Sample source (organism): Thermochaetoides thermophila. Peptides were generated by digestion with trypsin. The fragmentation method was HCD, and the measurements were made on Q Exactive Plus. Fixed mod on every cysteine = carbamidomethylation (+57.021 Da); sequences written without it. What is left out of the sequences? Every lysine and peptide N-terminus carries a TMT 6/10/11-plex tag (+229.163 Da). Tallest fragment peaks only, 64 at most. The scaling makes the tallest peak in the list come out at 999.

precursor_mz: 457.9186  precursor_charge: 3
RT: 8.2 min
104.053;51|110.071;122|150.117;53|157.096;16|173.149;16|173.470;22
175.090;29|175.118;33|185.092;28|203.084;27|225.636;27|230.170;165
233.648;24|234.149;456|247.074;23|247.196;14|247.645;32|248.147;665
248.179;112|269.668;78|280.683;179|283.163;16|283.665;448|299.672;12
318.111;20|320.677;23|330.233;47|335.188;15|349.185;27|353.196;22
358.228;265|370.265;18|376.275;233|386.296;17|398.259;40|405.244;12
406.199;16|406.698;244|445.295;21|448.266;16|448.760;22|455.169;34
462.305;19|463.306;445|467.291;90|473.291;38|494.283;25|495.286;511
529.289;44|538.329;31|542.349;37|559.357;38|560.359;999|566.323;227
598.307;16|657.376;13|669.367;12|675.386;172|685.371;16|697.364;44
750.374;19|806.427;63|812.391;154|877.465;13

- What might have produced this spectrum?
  {"QHAMDPSK": "99%"}

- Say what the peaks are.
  {"104.05": "imm. M", "110.07": "imm. H", "157.10": "internal-PS-CO", "175.09": "internal-AM-CO", "185.09": "internal-PS", "203.08": "internal-AM", "230.17": "cleaved tag", "247.07": "internal-MD", "248.15": "b2^2", "280.68": "y3^2", "283.67": "b3^2", "318.11": "internal-AMD", "330.23": "a1", "349.19": "b4^2", "358.23": "b1", "376.28": "y1", "406.70": "b5^2", "445.30": "y2-H2O", "455.17": "internal-HAMD", "463.31": "y2", "467.29": "a2", "495.29": "b2", "538.33": "a3", "542.35": "y3-H2O", "560.36": "y3", "566.32": "b3", "657.38": "y4-H2O", "669.37": "a4", "675.39": "y4", "697.36": "b4", "806.43": "y5", "812.39": "b5", "877.47": "y6"}